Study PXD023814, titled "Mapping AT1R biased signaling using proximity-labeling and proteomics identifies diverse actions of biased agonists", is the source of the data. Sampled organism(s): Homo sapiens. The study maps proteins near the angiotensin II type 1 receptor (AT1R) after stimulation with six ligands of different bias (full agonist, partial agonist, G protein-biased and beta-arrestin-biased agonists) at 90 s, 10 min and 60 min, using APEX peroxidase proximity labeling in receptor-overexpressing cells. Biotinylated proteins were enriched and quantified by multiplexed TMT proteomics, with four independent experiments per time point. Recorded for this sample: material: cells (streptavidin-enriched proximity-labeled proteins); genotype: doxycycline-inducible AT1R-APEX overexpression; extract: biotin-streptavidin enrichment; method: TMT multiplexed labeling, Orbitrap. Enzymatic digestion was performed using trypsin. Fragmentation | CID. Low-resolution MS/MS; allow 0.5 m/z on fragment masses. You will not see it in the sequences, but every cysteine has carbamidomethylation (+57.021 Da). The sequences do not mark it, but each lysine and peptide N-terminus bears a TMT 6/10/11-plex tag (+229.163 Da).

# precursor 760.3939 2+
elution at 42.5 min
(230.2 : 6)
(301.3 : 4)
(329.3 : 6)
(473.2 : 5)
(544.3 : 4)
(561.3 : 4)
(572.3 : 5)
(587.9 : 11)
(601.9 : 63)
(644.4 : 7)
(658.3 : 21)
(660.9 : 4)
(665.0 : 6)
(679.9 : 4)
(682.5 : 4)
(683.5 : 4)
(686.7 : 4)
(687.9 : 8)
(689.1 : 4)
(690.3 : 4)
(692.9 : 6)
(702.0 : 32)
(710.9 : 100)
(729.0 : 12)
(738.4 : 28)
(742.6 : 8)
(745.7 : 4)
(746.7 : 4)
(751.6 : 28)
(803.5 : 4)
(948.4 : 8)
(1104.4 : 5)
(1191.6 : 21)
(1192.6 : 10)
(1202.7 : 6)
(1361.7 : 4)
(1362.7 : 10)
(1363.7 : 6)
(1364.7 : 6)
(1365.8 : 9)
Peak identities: 751.6 -> precursor-H2O++; 658.3 -> a5; 948.4 -> y6; 572.3 -> b4; 301.3 -> b1; 544.3 -> a4
Best candidate: AGDVNMDDPK
Reliability: 0.95
Molecular formula: C58[13C]8H108N14[15N]2O22S; Error: -1.4 ppm; Matched intensity: 14%; Cleavages seen: 2 of 9; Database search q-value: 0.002; Species: Homo sapiens; Residues the ladder does not order: G2-V4, N5-K10